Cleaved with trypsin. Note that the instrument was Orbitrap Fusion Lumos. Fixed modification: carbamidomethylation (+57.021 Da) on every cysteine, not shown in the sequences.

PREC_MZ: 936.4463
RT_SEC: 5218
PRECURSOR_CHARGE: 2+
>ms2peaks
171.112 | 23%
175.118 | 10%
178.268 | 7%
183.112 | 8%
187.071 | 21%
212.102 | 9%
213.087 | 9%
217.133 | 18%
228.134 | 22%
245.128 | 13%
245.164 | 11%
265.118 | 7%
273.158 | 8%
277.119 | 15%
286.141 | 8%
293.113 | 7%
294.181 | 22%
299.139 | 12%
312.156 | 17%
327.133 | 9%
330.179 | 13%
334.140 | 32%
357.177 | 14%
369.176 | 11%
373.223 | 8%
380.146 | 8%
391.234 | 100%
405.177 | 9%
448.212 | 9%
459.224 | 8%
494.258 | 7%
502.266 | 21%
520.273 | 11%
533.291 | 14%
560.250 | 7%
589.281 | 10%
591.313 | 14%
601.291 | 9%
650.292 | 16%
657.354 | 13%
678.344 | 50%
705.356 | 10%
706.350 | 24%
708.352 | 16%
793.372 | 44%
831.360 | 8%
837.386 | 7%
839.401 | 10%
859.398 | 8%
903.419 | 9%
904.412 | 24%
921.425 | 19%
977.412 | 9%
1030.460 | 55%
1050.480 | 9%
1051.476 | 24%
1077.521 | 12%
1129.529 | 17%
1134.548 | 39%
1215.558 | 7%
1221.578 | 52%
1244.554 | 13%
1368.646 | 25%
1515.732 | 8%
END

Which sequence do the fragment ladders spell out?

Charge 2+ and m/z 936.4463 put the neutral mass of the precursor at 1870.878 Da.

y ladder, starting at 19.018 for water plus a proton, read from the C-terminus:
y2 294.181: +275.163 = a gap, perhaps F + K
y3 391.234: +97.053 = P
y4 520.273: +129.039 = E
y5 591.313: +71.040 = A
y6 678.344: +87.031 = S
y7 793.372: +115.028 = perhaps D
y8 921.425: +128.053 = Q
y ion 1077.521: +156.096 = a gap, perhaps R, or G + V
y ion 1134.548: +57.027 = G
y ion 1221.578: +87.030 = S
y ion 1368.646: +147.068 = F
From the end of the y ladder to the whole peptide (MH+): 503.24 = a gap (residues unknown)

b ladder as read from the N-terminus, with a proton (1.007) as the base:
b2 171.112: +170.105 = a gap, perhaps A + V, or G + L/I
b3 228.134: +57.022 = G
b4 357.177: +129.043 = E

Across the two ladders, b 357.177 to the complement of y 1368.646: 147.07 = F

What the steps support is <170.105>GEFFSG<156.096>Q<115.028>SAEP<275.163>; they leave the rest open.

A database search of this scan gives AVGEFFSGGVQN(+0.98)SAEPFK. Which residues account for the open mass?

- AV: calculated 170.106, observed 170.105
- GV: calculated 156.090, observed 156.096
- N(+0.98): calculated 115.027, observed 115.028
- FK: calculated 275.163, observed 275.163
Total: 1870.874 Da calculated, 1870.878 Da from the precursor.

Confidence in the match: near certain
Marked peaks: y2 = 294.181, y3 = 391.234, y4 = 520.273, y5 = 591.313, y6 = 678.344, y7 = 793.372, y8 = 921.425, y10 = 1077.521, y11 = 1134.548, y12 = 1221.578, y13 = 1368.646, b2 = 171.112, b3 = 228.134, b4 = 357.177, y3-H2O = 373.223, y4-H2O = 502.266, y8-H2O = 903.419, y8-NH3 = 904.412, int GE = 187.071, int PF-CO = 217.133, int PF = 245.128, int EF = 277.119, int VGE = 286.141, int GEF = 334.140